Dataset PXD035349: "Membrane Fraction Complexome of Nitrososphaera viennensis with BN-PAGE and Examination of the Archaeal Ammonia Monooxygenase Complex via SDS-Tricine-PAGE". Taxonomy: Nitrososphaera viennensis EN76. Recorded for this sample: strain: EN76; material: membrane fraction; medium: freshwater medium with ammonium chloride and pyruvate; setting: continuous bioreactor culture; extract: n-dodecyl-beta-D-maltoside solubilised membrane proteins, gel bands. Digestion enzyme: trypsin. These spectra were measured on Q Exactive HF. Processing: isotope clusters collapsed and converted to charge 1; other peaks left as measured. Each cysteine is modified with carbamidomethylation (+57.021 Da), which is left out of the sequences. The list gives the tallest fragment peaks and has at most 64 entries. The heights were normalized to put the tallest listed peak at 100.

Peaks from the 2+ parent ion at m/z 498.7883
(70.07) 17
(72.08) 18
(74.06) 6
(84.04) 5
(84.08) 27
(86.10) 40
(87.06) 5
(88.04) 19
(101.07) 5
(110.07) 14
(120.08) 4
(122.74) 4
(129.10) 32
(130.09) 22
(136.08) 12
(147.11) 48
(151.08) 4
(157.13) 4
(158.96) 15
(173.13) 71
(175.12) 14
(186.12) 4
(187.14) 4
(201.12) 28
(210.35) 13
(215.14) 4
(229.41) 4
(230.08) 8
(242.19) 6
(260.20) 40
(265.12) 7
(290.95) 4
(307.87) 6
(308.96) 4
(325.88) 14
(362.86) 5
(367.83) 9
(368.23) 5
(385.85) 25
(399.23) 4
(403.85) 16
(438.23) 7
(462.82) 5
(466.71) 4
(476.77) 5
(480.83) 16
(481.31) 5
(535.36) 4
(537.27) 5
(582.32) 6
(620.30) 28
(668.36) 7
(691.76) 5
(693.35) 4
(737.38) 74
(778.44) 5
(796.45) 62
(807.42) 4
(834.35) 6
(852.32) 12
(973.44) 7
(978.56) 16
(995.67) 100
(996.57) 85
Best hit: TVTIGKDIK with a sodium ion in place of a proton (+21.982 Da); the site is not settled - 90%
Protein match: Uncharacterized protein (NVIE_016740, A0A060HS03); Residues: 784-792; Species: Nitrososphaera viennensis; Observed mass: 995.562 Da
Matched peaks: {"y1": 147.11, "y2": 260.20, "y5": 582.32, "y7": 796.45, "b2": 201.12, "b7": 737.38, "y1-H2O": 129.10, "y1-NH3": 130.09, "y2-H2O": 242.19, "y7-H2O": 778.44, "a1": 74.06, "a2": 173.13, "prec": 996.57, "Imm-V": 72.08, "Imm-K-NH3": 84.08, "Imm-L/I": 86.10}